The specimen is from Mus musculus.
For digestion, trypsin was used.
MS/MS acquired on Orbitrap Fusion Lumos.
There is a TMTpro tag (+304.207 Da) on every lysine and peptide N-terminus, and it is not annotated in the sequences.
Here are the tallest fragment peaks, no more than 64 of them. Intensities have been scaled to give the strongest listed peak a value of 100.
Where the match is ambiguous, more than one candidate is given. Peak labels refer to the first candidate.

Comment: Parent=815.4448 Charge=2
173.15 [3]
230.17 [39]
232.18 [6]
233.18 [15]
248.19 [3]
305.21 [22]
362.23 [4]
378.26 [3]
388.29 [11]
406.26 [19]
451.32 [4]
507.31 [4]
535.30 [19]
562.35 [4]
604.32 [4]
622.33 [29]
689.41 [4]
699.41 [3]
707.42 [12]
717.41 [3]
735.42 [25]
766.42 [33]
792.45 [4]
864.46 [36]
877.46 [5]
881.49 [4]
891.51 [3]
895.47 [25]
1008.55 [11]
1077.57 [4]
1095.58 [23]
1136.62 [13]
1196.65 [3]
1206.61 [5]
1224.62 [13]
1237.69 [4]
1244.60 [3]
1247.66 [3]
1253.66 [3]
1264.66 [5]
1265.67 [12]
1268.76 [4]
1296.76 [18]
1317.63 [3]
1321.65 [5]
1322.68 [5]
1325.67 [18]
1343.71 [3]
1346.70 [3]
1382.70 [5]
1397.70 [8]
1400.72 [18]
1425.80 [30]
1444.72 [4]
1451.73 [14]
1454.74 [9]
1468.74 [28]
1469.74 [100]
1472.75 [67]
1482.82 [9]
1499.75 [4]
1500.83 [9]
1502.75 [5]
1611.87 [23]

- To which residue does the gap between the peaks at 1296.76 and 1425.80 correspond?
  The peaks are 129.04 apart, matching glutamate (E) with residue mass 129.04.

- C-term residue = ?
  Glutamate, written E.

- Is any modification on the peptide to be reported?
  No, there is none to report.

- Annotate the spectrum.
  - y4, 766.42
- y5 +E, 895.47
- y6 +I, 1008.55
- y7 +S, 1095.58
- y8 +E, 1224.62
- b1 +T, 406.26
- b2 +E, 535.30
- b3 +S, 622.33
- b4 +I, 735.42
- b5 +E, 864.46
- b6 +K, 1296.76
- b7 +E, 1425.80
- b8 +G, 1482.82
- y5-H2O, 877.46
- y7-H2O, 1077.57
- y8-H2O, 1206.61
- b3-H2O, 604.32
- b4-H2O, 717.41
- a1, 378.26
- a2, 507.31
- a4, 707.42
- a6, 1268.76
- cleaved tag, 305.21

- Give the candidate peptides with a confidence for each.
  TESIEKEGE [high, 99%]

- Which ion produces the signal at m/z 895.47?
  The m/z 895.47 peak is y5, meaning the last 5 residues (EKEGE), charge 1+.